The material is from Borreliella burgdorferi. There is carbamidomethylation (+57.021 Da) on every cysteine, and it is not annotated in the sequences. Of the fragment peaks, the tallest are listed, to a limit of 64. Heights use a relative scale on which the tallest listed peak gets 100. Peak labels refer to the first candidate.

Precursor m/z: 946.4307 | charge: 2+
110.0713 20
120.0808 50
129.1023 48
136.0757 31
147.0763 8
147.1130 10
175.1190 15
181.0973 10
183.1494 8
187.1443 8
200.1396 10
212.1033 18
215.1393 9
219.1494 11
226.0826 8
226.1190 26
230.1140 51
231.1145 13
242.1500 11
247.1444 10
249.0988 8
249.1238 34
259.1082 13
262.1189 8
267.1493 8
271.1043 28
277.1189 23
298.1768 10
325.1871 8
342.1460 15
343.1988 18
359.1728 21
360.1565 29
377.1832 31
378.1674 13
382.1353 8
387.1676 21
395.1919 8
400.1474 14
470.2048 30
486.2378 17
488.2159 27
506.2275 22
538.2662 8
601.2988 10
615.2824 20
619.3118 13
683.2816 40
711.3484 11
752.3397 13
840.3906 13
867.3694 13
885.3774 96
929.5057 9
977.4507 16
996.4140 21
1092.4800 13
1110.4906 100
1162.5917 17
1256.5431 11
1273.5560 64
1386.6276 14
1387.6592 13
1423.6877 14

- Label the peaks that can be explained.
  y2	271.1043
y3	400.1474
y7	885.3774
y9	1110.4906
y10	1273.5560
y11	1386.6276
b2	277.1189
b3	378.1674
b4	506.2275
b5	619.3118
y3-18	382.1353
y5-18	683.2816
y7-18	867.3694
y8-17	996.4140
y9-18	1092.4800
b2-18	259.1082
b3-18	360.1565
b4-18	488.2159
b5-18	601.2988
a2	249.1238
TQ-18 internal	212.1033
PQ internal	226.1190
TQ internal	230.1140
QI internal	242.1500
TQI-18 internal	325.1871
TQI internal	343.1988
FTQ-18 internal	359.1728
FTQ internal	377.1832
PSW[+15.9949] internal	387.1676
YPQP internal	486.2378
PSW[+15.9949]VE internal	615.2824
PQPSW[+15.9949]V internal	711.3484
PSW[+15.9949]VEH internal	752.3397
immonium H	110.0713
immonium F	120.0808
immonium Y	136.0757
TQ internal+i	231.1145

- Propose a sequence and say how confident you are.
  1) EFTQIYPQPSW[+15.9949]VEHD, probability 99%